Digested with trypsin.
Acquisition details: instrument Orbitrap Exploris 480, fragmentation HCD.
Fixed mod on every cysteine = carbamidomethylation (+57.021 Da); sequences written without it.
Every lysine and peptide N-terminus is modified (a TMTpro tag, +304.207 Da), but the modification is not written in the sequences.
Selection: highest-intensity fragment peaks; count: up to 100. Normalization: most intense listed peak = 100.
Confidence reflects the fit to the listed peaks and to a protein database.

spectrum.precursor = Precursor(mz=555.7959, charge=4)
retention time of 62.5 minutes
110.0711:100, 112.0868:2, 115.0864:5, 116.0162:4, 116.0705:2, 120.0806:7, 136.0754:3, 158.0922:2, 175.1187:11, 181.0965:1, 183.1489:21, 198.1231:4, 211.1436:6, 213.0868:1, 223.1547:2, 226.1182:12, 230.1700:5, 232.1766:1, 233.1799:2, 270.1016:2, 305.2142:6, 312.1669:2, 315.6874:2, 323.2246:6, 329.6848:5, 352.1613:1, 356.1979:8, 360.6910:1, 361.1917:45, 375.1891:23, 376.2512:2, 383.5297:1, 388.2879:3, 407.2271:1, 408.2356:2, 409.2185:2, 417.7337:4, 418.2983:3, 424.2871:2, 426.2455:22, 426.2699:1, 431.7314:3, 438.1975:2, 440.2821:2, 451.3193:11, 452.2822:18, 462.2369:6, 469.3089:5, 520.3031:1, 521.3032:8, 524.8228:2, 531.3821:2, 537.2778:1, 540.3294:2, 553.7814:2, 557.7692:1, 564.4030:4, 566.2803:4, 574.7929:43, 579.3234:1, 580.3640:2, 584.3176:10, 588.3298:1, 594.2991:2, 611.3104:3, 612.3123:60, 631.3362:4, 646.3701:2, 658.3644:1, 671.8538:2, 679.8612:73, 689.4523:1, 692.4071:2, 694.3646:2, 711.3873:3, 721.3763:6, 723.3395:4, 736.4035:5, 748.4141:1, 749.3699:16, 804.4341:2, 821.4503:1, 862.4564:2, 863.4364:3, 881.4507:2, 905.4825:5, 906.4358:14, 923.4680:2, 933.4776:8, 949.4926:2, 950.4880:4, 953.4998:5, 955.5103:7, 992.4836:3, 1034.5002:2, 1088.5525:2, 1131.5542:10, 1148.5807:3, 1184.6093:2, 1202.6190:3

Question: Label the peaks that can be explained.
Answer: {"110.0711": "Imm-H", "112.0868": "Imm-R-17", "120.0806": "Imm-F", "158.0922": "y1-17", "175.1187": "y1", "183.1489": "int LP-28", "198.1231": "int PQ-28", "211.1436": "int LP", "213.0868": "int PD", "226.1182": "int PQ", "305.2142": "whole tag", "312.1669": "y3-17", "356.1979": "y6^2+", "375.1891": "b3^2+", "383.5297": "y10^3+", "408.2356": "y4-18", "409.2185": "y4-17", "424.2871": "a1", "426.2455": "y4", "431.7314": "b4^2+", "438.1975": "int PQPD", "452.2822": "b1", "462.2369": "y8^2+", "537.2778": "y5-18", "566.2803": "y10-17^2+", "574.7929": "y10^2+", "584.3176": "a2", "594.2991": "b2-18", "612.3123": "b2", "631.3362": "y11^2+", "679.8612": "y12^2+", "694.3646": "y6-17", "711.3873": "y6", "721.3763": "a3", "723.3395": "int PQPDRE", "736.4035": "y13^2+", "749.3699": "b3", "862.4564": "b4", "906.4358": "y8-17", "923.4680": "y8", "1034.5002": "y9-17", "1131.5542": "y10-17", "1148.5807": "y10"}

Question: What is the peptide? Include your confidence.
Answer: FCHLPIPQPDREPPGR
Conf.: 99%